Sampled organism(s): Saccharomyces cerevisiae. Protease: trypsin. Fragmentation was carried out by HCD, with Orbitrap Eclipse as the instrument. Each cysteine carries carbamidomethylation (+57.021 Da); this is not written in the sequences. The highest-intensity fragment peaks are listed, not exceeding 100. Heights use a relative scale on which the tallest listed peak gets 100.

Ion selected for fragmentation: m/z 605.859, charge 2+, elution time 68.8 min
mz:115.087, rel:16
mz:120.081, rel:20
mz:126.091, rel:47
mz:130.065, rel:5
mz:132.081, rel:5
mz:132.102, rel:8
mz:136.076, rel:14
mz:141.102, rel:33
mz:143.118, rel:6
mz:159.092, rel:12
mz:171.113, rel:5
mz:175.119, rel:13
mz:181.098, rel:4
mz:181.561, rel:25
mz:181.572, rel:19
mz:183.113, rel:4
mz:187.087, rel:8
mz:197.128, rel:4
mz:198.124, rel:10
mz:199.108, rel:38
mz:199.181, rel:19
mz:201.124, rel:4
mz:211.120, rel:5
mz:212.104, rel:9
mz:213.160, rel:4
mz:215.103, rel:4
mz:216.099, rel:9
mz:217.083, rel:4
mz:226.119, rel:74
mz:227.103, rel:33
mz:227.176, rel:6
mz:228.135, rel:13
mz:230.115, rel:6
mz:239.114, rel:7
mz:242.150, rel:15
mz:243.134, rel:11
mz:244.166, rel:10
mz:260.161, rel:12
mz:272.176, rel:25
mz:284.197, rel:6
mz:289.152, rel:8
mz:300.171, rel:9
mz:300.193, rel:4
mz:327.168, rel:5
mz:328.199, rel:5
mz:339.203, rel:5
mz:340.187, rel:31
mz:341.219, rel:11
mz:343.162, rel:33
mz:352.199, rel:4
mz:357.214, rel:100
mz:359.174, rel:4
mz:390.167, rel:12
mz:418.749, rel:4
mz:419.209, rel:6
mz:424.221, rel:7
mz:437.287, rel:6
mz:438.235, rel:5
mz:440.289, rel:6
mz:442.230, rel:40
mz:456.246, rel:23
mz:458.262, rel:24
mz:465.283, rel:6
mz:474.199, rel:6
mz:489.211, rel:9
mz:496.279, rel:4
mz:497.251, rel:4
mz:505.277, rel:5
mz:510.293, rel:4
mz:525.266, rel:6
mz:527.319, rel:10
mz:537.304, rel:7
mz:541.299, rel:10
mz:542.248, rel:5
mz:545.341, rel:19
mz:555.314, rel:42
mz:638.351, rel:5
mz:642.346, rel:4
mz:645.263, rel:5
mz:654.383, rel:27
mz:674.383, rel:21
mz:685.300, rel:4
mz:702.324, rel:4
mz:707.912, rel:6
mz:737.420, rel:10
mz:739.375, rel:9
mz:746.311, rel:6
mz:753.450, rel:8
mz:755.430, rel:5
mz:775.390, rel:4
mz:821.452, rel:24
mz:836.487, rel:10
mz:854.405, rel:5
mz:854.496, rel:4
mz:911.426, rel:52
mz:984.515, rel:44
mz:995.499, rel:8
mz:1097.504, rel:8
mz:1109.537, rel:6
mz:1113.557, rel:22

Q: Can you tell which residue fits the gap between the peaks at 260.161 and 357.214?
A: For a gap of 97.053, the match is proline (P), with residue mass 97.053.

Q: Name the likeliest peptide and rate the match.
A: VDGK[Acetyl]IVVTPQI - 99%

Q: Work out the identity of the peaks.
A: 357.214 -> y3, 126.091 -> imm. K(ac)-NH3, 555.314 -> b5, 442.230 -> b4, 343.162 -> internal DGK[Acetyl], 340.187 -> y3-NH3, 654.383 -> b6, 458.262 -> y4, 456.246 -> internal DGK[Acetyl]I, 242.150 -> y2-H2O, 260.161 -> y2, 341.219 -> internal GK[Acetyl]I, 243.134 -> y2-NH3, 836.487 -> b8-H2O, 527.319 -> a5, 753.450 -> b7, 132.102 -> y1, 424.221 -> b4-H2O, 537.304 -> b5-H2O, 440.289 -> internal GK[Acetyl]IV, 143.118 -> imm. K(ac), 327.168 -> internal TPQ, 339.203 -> y3-H2O, 854.496 -> b8, 300.193 -> internal VVT, 215.103 -> b2, 418.749 -> b8-H2O++

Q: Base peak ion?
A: m/z: 357.214 | Ion: y3 | Description: the last 3 residues (PQI), charge 1+